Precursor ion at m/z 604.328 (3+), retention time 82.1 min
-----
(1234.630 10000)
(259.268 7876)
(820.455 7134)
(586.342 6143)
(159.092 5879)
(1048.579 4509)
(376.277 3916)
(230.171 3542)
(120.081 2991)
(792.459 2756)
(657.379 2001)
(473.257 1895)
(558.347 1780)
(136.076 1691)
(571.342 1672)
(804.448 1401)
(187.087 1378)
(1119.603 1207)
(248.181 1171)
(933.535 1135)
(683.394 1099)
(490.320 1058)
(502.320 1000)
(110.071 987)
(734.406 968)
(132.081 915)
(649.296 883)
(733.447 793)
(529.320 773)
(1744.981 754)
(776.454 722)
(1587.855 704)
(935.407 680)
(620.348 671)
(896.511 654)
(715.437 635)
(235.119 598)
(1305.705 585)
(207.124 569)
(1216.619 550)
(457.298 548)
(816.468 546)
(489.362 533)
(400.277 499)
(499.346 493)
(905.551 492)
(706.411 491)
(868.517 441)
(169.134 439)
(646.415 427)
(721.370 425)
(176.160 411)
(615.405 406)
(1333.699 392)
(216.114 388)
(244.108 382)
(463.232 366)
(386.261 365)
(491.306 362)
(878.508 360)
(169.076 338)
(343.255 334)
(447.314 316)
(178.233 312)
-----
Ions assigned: [(159.092, "Imm-W"), (376.277, "y1+"), (230.171, "whole tag"), (120.081, "Imm-F"), (657.379, "b4+"), (804.448, "b5+"), (490.320, "y2+"), (529.320, "b3+"), (776.454, "a5+"), (400.277, "b2+")]
Ranked matches:
- (tmt)-GIEQFLADW(diox)NK(tmt) 60%

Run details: Origin (species): Bacillus subtilis PY79. Recorded for this sample: strain: PY79; material: mature spores; extract: high pH reversed-phase peptide fraction; fraction: 5. Cleaved with trypsin. Instrument = Orbitrap Fusion.